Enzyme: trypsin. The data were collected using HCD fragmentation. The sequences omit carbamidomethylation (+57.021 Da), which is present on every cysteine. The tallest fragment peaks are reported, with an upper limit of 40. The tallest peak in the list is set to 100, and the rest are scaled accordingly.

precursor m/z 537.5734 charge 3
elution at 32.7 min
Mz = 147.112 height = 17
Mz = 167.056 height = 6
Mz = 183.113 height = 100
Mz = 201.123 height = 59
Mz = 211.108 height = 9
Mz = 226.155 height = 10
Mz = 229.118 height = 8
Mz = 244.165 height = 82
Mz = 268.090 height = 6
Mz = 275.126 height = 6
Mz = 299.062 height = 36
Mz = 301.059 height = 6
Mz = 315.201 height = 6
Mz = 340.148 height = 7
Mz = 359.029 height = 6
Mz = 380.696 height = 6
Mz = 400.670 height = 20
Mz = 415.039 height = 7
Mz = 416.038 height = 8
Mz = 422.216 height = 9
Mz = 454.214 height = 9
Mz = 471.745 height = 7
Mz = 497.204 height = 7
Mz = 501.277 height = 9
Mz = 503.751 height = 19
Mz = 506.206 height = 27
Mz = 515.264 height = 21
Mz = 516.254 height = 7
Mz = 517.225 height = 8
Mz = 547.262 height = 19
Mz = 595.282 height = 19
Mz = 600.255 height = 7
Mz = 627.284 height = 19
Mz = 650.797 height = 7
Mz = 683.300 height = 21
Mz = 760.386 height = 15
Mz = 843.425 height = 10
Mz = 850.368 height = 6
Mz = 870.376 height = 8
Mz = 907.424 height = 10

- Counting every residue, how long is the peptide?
  A total of 14 residues.

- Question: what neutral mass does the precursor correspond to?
  Take the m/z, subtract 1.00728, multiply what remains by 3, and you get 1609.698 Da.

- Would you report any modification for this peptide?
  Reportable modification: yes; oxidation on M7.

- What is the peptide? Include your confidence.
  EVECSVM[Oxidation]GHNHAPK
Assignment confidence: 99%

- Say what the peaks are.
  244.165 y2; 201.123 a2; 515.264 y10-CH4SO^2; 547.262 y10^2; 503.751 y9^2; 627.284 y11^2; 595.282 y11-CH4SO^2; 147.112 y1; 760.386 y7; 843.425 y8-CH4SO; 226.155 y2-H2O; 907.424 y8; 211.108 b2-H2O; 454.214 y8^2; 422.216 y8-CH4SO^2; 229.118 b2; 340.148 b3-H2O; 471.745 y9-CH4SO^2; 315.201 y3; 380.696 y7^2

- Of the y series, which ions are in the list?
  y1, y2, y3, y7, y8, y9, y10 and y11.